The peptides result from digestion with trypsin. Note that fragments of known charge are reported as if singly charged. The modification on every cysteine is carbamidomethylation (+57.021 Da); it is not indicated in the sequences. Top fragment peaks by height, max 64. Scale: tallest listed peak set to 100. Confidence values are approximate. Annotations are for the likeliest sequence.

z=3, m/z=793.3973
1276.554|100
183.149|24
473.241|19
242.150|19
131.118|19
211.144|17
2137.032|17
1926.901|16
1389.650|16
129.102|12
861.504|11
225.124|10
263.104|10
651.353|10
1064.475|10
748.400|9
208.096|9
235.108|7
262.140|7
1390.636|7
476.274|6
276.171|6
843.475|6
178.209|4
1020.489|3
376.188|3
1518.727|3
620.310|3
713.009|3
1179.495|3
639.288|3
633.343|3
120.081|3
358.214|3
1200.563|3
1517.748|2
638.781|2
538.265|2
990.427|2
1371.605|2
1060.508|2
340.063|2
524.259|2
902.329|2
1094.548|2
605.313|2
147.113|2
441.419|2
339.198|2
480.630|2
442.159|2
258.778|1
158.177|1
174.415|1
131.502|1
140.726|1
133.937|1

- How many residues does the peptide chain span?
  A total of 20 residues.

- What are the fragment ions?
  y1 147.113
y2 262.140
y4 476.274
y5 605.313
y9 1064.475
y10 1179.495
y11 1276.554
y11++ 638.781
y12 1389.650
y13 1517.748
y16 1926.901
y17++ 1020.489
y18 2137.032
b2 242.150
b3 339.198
y1-H2O 129.102
y18-NH3++ 1060.508
b2-NH3 225.124
int PI-CO 183.149
int PI 211.144
int FD-CO 235.108
int FD 263.104
int FK 276.171
int PIF 358.214
int IFD 376.188
int PDND 442.159
int PIFD 473.241
int FDFK 538.265
int PIFDF 620.310
int PIFDFK 748.400
imm F 120.081
y11++ isotope 639.288

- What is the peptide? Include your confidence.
  LQPIFDFKLPDNDETETIDK (prob. 99%)

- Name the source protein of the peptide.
  UPF0489 protein C5orf22 homolog (LOC113501841, A0A7E5WE09, Trichoplusia ni), residues 211 to 230.

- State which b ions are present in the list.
  b2 and b3.